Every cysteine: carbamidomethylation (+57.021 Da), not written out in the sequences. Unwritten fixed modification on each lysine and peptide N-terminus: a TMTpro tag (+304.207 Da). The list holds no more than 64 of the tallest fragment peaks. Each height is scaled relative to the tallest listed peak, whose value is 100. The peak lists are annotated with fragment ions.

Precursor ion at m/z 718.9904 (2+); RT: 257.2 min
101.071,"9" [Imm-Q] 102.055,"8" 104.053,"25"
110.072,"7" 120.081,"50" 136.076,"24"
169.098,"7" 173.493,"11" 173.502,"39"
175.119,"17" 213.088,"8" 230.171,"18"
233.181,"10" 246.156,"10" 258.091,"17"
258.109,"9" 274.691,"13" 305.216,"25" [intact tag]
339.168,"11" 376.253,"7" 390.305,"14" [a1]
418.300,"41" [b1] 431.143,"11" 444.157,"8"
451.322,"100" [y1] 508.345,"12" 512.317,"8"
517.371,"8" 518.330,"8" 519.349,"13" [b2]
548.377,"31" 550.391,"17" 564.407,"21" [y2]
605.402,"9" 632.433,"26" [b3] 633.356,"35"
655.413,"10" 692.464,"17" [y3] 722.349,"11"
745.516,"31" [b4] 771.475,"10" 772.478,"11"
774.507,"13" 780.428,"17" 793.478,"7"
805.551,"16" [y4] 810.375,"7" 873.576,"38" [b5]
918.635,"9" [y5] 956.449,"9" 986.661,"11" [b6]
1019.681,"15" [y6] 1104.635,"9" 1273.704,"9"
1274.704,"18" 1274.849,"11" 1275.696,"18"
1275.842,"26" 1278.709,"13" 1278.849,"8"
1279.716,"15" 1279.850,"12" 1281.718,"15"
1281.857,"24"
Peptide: LTLLQLK, high
Elemental formula: C55[13C]14H123N11[15N]4O16
Monoisotopic mass: 1435.9623 Da
Error: +2.7 ppm
Matched intensity: 35%
Bond coverage: 6 of 6
From protein: Putative phospholipase B-like 2 (Plbd2, Q3TCN2)
Location: 189-195
Organism: Mus musculus
Stretches of unproven order: none

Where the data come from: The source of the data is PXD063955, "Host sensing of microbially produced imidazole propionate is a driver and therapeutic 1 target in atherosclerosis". Sample: Mus musculus. Cleaved with trypsin. Spectra were acquired by HCD fragmentation; the instrument was Orbitrap Fusion.